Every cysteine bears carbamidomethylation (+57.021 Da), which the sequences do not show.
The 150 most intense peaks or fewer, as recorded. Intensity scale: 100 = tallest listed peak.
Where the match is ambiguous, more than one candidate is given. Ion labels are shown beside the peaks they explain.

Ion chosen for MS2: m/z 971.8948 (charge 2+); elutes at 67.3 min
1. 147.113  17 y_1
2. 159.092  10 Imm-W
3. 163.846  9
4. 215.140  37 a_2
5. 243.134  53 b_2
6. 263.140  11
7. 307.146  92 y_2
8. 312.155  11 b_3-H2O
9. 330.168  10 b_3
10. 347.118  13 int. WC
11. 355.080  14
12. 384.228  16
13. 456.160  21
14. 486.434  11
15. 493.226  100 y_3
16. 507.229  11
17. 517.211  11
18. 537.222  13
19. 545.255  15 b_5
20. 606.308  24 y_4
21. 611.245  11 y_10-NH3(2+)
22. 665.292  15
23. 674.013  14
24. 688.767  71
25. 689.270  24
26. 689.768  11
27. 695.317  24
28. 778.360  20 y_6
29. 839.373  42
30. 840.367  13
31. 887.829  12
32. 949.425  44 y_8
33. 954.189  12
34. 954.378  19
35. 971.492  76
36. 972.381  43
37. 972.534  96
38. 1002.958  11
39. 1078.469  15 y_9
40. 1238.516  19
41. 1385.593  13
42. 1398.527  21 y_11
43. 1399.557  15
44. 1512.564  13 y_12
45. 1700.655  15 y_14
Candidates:
#1 LESTNCCEGNGDIWCK [99%]
Chemical formula: C77H119N23O30S3 | Calculated mass: 1941.7655 Da | Matched intensity: 45% | Bond coverage: 11 of 15 | Taxon: Nematostella vectensis | Observed mass: 1941.775 Da | Order taken from the database: L1-E2, G9-N10, G11-D12

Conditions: Biological source: Nematostella vectensis. The study asks how abiotic stress affects venom (toxin) production in the sea anemone Nematostella vectensis from populations along a latitudinal cline. For proteomics, female polyps from a Massachusetts and a North Carolina population were exposed to a combined stress (heat, salinity, UV) or kept at control conditions, and their proteomes were compared by label-free quantification, with control and stress samples run in pairs and technical triplicates. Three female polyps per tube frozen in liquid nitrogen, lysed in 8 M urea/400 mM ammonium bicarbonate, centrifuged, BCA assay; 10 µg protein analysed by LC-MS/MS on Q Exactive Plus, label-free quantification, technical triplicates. Experimental condition: material: whole polyps (3 females pooled); strain: North Carolina population; treatment: control (20 °C, normal conditions). The digesting enzyme was trypsin. The fragments were produced by HCD.